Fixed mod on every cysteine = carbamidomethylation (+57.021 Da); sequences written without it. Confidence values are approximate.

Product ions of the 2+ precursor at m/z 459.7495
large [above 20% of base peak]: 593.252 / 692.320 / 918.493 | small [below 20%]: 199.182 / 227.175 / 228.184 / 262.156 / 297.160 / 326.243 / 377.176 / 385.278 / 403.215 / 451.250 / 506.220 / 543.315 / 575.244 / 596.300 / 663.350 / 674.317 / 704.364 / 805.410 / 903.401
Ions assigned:
* 377.18 = y3
* 506.22 = y4
* 593.25 = y5
* 692.32 = y6
* 805.41 = y7
* 227.18 = b2
* 326.24 = b3
* 575.24 = y5-18
* 674.32 = y6-18
* 199.18 = a2
* 918.49 = parent
Matches:
  LLVSEN(deam)SR: 98%
Mods: deamidation on N6 | Elemental formula: C38H67N11O15 | Theoretical neutral mass: 917.4818 Da | Error: +2.9 ppm | Intensity explained: 92% | Backbone bonds with an ion: 5 of 7 | Source protein: Acyl-coenzyme A synthetase ACSM2, mitochondrial (Acsm2, Q8K0L3) | Protein positions: 181-188

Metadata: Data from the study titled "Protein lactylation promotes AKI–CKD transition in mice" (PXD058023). Sample origin: Mus musculus. Recorded for this sample: material: kidney. Proteolysis was carried out with trypsin. The mass spectrometer was timsTOF Pro. Peaks come from MaxQuant's processed lists, in which most multiply charged fragments are given as 1+.